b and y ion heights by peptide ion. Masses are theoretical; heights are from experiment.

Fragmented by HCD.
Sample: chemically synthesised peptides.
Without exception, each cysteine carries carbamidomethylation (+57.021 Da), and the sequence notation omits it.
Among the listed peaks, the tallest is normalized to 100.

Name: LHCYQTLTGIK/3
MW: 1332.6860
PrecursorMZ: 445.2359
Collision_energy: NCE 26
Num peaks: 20
147.11 23 y1
159.11 1 y3^2
209.64 5 y4^2
251.15 32 b2
260.20 9 y2
266.18 4 y5^2
287.63 2 b4^2
316.70 2 y6^2
317.22 27 y3
351.66 11 b5^2
402.18 5 b6^2
411.18 31 b3
418.27 100 y4
509.24 5 b8^2
531.35 39 y5
574.24 23 b4
632.40 60 y6
702.30 13 b5
760.46 2 y7
803.35 11 b6

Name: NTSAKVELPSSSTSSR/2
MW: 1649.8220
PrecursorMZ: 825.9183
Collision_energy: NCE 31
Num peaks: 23
175.12 14 y1
216.10 24 b2
303.13 6 b3
349.18 2 y3
374.17 6 b4
502.26 5 b5
537.26 3 y5
601.33 20 b6
624.29 2 y6
639.34 12 y12^2
674.86 5 y13^2
711.33 4 y7
718.37 6 y14^2
730.37 11 b7
768.90 2 y15^2
808.38 100 y8
843.46 11 b8
921.46 35 y9
1050.51 69 y10
1149.57 57 y11
1277.67 17 y12
1348.71 7 y13
1435.74 5 y14

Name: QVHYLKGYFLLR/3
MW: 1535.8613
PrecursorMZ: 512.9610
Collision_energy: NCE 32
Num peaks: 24
175.12 21 y1
201.15 2 y3^2
228.13 4 b2
274.68 3 y4^2
288.20 17 y2
356.21 1 y5^2
365.19 8 b3
401.29 43 y3
448.77 26 y7^2
495.26 1 b8^2
505.31 8 y8^2
528.26 5 b4
548.36 78 y4
586.84 23 y9^2
641.34 6 b5
655.37 43 y10^2
704.91 3 y11^2
711.42 25 y5
768.44 100 y6
769.44 40 b6
826.46 1 b7
896.54 24 y7
1009.62 17 y8
1172.68 7 y9

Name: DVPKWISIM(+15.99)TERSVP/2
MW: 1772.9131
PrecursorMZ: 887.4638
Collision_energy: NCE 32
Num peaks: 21
116.07 12 y1
215.10 8 b2
312.16 6 b3
458.27 11 y4
587.31 9 y5
626.33 35 b5
688.36 18 y6
731.89 13 y12^2
739.41 11 b6
780.40 73 b13^2
780.42 73 y13^2
829.93 21 b14^2
829.95 21 y14^2
835.40 18 y7
948.48 12 y8
1035.51 100 y9
1148.60 75 y10
1334.68 71 y11
1462.77 11 y12
1559.79 9 b13
1559.83 9 y13